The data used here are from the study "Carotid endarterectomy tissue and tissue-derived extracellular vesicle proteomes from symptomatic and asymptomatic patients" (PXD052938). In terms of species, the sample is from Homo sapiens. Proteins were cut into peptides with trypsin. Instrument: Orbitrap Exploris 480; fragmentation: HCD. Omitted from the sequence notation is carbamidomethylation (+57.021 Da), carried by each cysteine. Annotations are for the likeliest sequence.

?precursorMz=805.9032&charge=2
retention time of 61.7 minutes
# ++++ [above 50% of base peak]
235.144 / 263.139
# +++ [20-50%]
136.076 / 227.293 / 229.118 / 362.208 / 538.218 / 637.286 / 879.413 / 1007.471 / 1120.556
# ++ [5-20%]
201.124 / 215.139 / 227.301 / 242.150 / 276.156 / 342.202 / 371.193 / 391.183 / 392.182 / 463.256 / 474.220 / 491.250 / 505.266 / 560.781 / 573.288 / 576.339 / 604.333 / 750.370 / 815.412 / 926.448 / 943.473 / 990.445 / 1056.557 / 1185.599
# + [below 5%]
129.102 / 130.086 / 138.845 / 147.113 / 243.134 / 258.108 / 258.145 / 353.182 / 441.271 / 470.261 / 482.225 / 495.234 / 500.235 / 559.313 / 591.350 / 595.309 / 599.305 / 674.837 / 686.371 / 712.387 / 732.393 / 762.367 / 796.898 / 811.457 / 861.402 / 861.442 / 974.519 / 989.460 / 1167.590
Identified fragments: b2 (263.139); a2 (235.144); y8 (1007.471); y7 (879.413); y9 (1120.556); imm Y (136.076); y4 (538.218); y5 (637.286); b3 (362.208); internal VE (229.118); y6 (750.370); b4 (491.250); y8-NH3 (990.445); y10-CH4SO (1185.599); internal YVE (392.182); b9-NH3 (1056.557); internal YVEL (505.266); internal VEL (342.202); y8-CH4SO (943.473); y3 (391.183); b5 (604.333); y7-CH4SO (815.412); y9²⁺ (560.781); internal ELQ (371.193); y4-CH4SO (474.220); y2 (276.156); internal EL-CO (215.139); internal VE-CO (201.124); y5-CH4SO (573.288); a4 (463.256); internal LQ (242.150); a5 (576.339); y8-H2O (989.460); y1 (147.113); y11²⁺ (674.837); y7-H2O (861.402); b6 (732.393); internal EL (243.134); y6-CH4SO (686.371); internal VELQ (470.261); b8 (974.519); internal ELQ-H2O (353.182); y2-H2O (258.145); y1-H2O (129.102); b7 (861.442); y1-NH3 (130.086); precursor-H2O²⁺ (796.898); y8-H2O²⁺ (495.234); internal QE (258.108); internal ELQE (500.235)
ID: VYVELQELVM[+15.9949]DEK
Chance of being right: 99%
PTMs: oxidation on M10 | Elemental formula: C71H115N15O25S | Calculated monoisotopic mass: 1609.7909 Da | Backbone bonds with an ion: 11 of 12 | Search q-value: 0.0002 | Taxon: Homo sapiens | Observed mass: 1609.792 Da | Residues the ladder does not order: V1-Y2